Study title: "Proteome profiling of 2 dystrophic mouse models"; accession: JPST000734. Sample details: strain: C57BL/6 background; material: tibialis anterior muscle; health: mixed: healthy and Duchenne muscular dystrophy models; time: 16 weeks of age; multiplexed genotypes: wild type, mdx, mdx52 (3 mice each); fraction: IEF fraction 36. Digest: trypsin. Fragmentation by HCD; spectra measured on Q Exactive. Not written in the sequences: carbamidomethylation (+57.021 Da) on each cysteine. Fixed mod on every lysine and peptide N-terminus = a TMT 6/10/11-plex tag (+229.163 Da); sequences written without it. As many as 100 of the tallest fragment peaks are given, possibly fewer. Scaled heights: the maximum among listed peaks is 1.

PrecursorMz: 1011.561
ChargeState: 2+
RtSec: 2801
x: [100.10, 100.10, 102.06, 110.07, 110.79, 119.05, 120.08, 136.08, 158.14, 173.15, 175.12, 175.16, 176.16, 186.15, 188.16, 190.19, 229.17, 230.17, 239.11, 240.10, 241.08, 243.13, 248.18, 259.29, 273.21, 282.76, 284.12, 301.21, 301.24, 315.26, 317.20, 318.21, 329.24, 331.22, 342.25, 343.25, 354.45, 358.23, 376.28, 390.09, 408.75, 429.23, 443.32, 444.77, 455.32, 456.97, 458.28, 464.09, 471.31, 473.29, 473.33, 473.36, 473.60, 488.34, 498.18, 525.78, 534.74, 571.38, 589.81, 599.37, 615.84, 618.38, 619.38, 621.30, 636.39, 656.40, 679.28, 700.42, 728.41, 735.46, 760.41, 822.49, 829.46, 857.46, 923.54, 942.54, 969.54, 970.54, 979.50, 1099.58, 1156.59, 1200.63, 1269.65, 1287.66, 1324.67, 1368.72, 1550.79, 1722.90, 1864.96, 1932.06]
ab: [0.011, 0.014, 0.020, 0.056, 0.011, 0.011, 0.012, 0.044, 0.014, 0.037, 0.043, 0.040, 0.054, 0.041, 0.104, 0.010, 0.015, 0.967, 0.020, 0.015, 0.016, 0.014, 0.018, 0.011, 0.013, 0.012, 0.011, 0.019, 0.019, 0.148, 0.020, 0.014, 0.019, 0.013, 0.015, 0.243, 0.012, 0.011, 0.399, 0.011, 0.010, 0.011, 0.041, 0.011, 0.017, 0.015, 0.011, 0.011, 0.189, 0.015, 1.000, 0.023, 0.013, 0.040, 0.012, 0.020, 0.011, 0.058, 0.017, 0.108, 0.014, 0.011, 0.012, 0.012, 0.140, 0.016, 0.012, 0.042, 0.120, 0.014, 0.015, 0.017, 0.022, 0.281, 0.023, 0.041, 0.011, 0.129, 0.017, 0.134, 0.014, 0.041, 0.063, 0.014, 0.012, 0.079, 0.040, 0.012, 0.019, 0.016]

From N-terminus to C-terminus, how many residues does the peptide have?
Length: 13 residues.

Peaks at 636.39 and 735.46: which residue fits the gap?
A residue mass of 99.07, that of valine (V), matches the observed gap of 99.07.

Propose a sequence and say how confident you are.
LQQEELETSVYPK
Match probability: 0.99

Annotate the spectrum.
mz,ion
473.33,y(2)
230.17,whole tag
376.28,y(1)
857.46,b(5)
343.25,b(1)
471.31,b(2)
315.26,a(1)
636.39,y(3)
1099.58,b(7)
970.54,b(6)
728.41,b(4)
599.37,b(3)
1368.72,b(10)-H2O
1269.65,b(9)-H2O
571.38,a(3)
136.08,imm(Y)
700.42,a(4)
942.54,a(6)
443.32,a(2)
1200.63,b(8)
923.54,y(6)
829.46,a(5)
102.06,imm(E)
455.32,y(2)-H2O
822.49,y(5)
1287.66,b(9)
735.46,y(4)
243.13,internal EL
618.38,y(3)-H2O